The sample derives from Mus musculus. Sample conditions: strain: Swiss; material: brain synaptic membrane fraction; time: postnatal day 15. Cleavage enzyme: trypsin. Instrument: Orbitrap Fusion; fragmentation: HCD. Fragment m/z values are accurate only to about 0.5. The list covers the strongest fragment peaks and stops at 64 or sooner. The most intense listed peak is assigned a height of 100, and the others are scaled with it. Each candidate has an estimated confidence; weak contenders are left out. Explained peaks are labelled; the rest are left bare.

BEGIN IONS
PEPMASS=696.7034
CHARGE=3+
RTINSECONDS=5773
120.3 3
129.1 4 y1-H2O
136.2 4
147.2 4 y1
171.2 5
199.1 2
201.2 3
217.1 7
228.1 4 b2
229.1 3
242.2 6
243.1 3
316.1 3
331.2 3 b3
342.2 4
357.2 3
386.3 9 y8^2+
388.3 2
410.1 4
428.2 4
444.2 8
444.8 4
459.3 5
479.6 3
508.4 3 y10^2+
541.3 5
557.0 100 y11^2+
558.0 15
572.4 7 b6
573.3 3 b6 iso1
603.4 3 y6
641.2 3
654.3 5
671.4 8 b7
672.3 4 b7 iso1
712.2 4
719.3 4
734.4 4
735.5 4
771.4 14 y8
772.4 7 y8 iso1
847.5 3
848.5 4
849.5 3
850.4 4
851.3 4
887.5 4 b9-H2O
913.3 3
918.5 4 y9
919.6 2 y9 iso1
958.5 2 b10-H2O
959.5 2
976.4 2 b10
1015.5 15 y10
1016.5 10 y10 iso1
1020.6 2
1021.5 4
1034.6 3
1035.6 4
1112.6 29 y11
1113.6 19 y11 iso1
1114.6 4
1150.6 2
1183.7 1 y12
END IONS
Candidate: INCVAAVFSAPPFPAAIGSQK, probability 99%
Modifications: none; Calculated mass: 2087.0874 Da; Intensity explained: 62%; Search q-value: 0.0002; Protein: PH and SEC7 domain-containing protein 3 (Psd3, Q2PFD7); Residues: 882-902; Neutral mass: 2087.088 Da; Order not fixed by the main ion series: I1-N2, V4-A6, F8-S9, P14-A15, A16-Q20